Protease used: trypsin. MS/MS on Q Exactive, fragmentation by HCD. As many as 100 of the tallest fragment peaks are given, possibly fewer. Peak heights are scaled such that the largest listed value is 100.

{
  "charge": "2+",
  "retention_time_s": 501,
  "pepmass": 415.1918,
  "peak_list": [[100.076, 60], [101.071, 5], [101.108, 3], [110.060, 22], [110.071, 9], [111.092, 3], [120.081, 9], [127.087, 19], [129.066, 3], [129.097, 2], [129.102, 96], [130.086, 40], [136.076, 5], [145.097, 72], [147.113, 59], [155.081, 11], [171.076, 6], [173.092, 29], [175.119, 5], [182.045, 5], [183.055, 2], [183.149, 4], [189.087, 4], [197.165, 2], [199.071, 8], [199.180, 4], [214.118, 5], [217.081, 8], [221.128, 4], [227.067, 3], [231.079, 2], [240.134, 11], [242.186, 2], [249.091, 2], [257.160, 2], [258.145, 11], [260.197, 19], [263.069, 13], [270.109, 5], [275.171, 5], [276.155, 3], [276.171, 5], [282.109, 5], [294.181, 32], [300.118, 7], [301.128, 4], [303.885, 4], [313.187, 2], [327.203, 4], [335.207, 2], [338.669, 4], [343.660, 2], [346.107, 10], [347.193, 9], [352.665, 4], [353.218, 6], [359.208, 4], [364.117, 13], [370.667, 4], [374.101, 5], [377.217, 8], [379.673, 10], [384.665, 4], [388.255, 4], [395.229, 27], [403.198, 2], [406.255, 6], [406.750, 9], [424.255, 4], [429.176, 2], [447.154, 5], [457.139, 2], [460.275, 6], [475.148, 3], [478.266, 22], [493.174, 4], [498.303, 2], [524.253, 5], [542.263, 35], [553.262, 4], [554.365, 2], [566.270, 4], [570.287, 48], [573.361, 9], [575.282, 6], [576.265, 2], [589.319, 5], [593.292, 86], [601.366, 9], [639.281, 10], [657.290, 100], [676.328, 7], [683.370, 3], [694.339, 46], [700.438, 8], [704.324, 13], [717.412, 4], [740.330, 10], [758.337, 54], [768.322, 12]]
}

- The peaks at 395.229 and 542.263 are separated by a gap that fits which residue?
  The interval measures 147.034 and matches methionine (M) with oxidation, residue mass 147.035.

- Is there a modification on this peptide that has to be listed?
  Modified: yes (oxidation on M4).

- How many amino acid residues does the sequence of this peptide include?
  Peptide length = 7 residues.

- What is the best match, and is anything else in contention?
  ATDM[+15.9949]TFK (99%)

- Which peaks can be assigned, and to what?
  y1+ 147.113, y2+ 294.181, y3+ 395.229, y4+ 542.263, y5+ 657.290, y6+ 758.337, y6++ 379.673, b2+ 173.092, y1-H2O+ 129.102, y1-NH3+ 130.086, y2-H2O+ 276.171, y3-H2O+ 377.217, y4-CH4SO+ 478.266, y4-H2O+ 524.253, y5-CH4SO+ 593.292, y5-H2O+ 639.281, y6-CH4SO+ 694.339, y6-H2O+ 740.330, y6-H2O++ 370.667, b2-H2O+ 155.081, b3-H2O+ 270.109, a2+ 145.097, internal-TDM[+15.9949]-H2O 346.107, internal-TDM[+15.9949] 364.117, K immonium 101.108, F immonium 120.081

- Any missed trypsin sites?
  Missed cleavages: none.

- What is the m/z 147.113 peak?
  That peak, m/z 147.113, is y1+: the last residue (K), charge 1+.

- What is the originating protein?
  Myosin-6 (MYH6, P13533), residues 544 to 550 (shared; other genes: 1).